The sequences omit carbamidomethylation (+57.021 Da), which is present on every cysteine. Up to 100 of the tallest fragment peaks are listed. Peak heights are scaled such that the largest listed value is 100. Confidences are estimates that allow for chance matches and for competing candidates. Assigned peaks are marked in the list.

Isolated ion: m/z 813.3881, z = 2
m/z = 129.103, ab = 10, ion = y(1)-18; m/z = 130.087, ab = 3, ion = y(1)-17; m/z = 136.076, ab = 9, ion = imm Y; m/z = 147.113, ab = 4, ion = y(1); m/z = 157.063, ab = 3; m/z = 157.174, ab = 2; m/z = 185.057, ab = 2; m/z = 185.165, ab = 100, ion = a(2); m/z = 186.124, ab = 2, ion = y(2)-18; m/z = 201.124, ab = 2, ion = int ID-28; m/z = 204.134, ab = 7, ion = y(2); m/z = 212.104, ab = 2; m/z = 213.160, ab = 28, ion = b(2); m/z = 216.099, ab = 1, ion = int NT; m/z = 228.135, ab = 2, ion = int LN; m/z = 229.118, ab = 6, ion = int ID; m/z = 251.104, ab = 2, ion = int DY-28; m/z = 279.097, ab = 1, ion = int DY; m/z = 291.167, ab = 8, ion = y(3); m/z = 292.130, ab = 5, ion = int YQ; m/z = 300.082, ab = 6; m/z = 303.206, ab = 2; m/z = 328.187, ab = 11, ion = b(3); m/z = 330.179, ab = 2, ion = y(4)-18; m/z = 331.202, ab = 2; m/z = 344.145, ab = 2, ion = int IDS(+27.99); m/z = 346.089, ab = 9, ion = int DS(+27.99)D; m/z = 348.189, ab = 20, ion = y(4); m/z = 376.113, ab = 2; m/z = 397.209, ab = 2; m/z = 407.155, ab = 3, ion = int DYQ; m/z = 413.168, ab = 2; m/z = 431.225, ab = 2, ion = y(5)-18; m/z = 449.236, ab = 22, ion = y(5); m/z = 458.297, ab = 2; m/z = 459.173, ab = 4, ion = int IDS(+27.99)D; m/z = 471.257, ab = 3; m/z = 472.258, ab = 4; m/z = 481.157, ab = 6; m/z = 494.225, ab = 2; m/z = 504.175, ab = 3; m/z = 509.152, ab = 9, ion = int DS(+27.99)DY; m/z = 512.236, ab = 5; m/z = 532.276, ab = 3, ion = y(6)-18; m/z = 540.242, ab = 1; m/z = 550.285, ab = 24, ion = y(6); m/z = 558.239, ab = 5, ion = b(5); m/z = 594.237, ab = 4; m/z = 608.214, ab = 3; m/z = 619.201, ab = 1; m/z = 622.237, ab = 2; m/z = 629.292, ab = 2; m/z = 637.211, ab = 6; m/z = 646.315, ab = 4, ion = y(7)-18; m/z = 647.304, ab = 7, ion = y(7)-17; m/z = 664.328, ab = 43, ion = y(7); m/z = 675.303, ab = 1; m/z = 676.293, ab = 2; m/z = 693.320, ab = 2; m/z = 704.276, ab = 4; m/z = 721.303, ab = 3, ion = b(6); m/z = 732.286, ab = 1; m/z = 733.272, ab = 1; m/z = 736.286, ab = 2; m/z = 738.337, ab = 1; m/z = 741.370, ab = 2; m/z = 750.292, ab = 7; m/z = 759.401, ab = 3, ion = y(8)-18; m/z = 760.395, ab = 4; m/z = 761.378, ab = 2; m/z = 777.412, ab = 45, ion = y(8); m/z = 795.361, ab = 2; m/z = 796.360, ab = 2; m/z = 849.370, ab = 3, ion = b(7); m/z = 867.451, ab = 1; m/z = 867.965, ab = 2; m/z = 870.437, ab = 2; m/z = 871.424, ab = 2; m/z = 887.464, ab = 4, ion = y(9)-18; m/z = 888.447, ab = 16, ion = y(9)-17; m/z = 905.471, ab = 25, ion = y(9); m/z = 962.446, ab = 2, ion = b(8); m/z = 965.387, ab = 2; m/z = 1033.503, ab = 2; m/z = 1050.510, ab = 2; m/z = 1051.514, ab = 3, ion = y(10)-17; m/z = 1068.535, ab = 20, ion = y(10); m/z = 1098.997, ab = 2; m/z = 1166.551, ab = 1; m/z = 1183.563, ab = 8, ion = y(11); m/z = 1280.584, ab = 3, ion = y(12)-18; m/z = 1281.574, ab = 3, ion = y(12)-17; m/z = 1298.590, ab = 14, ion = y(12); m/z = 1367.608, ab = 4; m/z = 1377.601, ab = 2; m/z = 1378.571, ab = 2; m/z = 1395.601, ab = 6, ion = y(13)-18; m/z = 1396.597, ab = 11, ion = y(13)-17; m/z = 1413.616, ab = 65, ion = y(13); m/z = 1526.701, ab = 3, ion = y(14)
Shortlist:
* VIDS(+27.99)DYQLNTTGSGK (good, 90%)
PTMs: formylation on S4; Molecular formula: C68H108N18O28; Monoisotopic mass: 1624.7580 Da; Bond coverage: 14 of 14; Protein match: Outer membrane protein (PBR_0331, D8DXY2); Position in protein: 249-263; Species: Segatella baroniae; Neutral mass: 1624.762 Da; Order not shown by the fragments: none

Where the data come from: The origin of the sample is Segatella baroniae B14. Sample conditions: strain: B14; material: cells; medium: M2-B. Enzyme used for proteolysis: trypsin. Spectra were acquired by HCD fragmentation; the instrument was Q Exactive HF.